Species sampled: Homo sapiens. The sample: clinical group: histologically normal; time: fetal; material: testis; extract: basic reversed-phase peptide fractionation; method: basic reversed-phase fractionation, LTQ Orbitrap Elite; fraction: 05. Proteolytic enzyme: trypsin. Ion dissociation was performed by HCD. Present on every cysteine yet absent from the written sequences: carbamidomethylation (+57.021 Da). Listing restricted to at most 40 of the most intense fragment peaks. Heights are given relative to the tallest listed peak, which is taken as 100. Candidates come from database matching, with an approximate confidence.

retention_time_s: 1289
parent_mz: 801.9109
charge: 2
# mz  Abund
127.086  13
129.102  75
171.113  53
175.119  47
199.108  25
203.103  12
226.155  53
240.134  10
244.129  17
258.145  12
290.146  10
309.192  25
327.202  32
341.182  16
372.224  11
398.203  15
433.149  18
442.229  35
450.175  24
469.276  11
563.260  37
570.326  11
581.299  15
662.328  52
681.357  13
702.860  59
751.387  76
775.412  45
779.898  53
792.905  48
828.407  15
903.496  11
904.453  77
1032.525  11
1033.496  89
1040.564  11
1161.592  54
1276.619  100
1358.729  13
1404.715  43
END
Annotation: y1 +R = 175.12, y2 +D = 290.15, y3 +C = 450.18, y4 +I = 563.26, y5 +V = 662.33, y6 +I = 775.41, y7 +E = 904.45, y8 +E = 1033.50, y9 +K = 1161.59, y9++ = 581.30, y10 +D = 1276.62, y11 +K = 1404.72, y11++ = 702.86, y12++ +P = 751.39, b2 +TP = 199.11, b3 +K = 327.20, b4 +D = 442.23, b5 +K = 570.33, b7 +EE = 828.41, b9 +IV = 1040.56, y3-NH3 = 433.15, b3-H2O = 309.19, b6-H2O = 681.36, b6-H2O++ = 341.18, a2 = 171.11, p-H2O++ = 792.91, int PK = 226.16, int KE-H2O = 240.13, int KD = 244.13, int KE = 258.15, int KDK = 372.22, int PKDK = 469.28
Suggested sequence: TPKDKEEIVICDR
Confidence in the match: confident, 99%
Modified residues: only the fixed ones
Formula: C67H115N19O24S
Theoretical neutral mass: 1601.8083 Da
Mass error: -0.7 ppm
Species: Homo sapiens
Order not fixed by the main ion series: none